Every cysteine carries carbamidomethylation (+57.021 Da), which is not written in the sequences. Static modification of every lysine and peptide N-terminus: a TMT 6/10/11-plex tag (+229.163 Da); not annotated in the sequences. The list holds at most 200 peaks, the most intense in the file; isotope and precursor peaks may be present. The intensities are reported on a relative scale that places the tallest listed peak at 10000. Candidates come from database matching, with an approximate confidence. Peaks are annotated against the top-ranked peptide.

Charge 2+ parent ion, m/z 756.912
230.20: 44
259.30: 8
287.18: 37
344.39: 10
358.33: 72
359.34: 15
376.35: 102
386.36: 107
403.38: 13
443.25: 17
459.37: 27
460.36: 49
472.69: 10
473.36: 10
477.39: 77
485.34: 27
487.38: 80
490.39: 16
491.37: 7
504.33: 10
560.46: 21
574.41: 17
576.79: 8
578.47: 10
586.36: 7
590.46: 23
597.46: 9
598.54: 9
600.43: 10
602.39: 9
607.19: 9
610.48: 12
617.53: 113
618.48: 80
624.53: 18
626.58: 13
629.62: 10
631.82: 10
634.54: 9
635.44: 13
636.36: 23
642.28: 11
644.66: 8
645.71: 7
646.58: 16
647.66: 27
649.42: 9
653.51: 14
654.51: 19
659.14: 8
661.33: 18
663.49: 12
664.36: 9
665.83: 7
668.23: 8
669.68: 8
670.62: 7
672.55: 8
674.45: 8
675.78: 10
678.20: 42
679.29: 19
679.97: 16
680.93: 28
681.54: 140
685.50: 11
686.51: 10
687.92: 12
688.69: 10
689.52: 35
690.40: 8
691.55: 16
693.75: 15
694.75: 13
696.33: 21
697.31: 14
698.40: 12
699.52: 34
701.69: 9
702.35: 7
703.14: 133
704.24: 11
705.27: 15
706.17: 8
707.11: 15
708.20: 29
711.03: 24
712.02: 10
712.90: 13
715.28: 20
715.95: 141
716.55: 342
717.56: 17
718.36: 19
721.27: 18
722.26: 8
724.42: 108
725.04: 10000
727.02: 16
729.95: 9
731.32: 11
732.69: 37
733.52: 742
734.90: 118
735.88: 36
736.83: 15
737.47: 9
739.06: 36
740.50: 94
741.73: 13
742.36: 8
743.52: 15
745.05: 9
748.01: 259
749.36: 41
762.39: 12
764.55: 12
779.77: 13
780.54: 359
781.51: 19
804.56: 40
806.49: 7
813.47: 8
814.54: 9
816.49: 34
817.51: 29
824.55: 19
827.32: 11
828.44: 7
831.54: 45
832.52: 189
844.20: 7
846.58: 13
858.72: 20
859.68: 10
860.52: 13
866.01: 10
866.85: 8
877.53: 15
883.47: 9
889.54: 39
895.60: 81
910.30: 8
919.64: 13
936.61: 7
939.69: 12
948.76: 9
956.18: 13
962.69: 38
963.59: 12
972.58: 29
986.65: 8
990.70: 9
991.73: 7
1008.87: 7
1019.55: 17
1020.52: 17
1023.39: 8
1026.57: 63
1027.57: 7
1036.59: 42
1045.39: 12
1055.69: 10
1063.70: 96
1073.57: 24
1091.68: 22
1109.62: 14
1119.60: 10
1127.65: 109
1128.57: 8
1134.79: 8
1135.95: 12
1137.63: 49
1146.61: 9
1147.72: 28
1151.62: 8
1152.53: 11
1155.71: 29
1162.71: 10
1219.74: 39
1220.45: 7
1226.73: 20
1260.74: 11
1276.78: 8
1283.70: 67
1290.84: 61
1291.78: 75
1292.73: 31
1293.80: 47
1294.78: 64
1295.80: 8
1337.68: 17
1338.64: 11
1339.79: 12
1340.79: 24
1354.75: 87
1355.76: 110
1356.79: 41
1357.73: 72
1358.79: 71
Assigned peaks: 780.54 is y5; 733.52 is b5; 716.55 is b5-NH3; 748.01 is parent-H2O++; 717.56 is b5-NH3 iso1; 781.51 is y5 iso1
Top hit: GVTMDVGM[Oxidation]TK (0.90)
Elemental formula: C58[13C]8H115N13[15N]2O20S2
Calculated monoisotopic mass: 1511.8093 Da
Matched intensity: 10%
Bonds covered: 1 of 9
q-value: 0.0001
Source protein: HBS1-like protein (HBS1L, Q9Y450)
Position in protein: 323-332
Order not shown by the fragments: G1-D5, V6-K10

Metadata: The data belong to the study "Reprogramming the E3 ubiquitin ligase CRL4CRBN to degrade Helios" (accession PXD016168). Derived from Homo sapiens. Sample details: run type: fraction series; strain: Jurkat; material: cells; health: T-cell acute lymphoblastic leukemia cell line; time: 4 hours; tmt channels: vehicle (DMSO) x3, ALV1 1 µM, ALV2 1 µM; fraction: 17. Peptides were generated by digestion with trypsin. Acquired on Orbitrap Fusion Lumos with CID. Expect fragment mass errors of up to 0.5 m/z.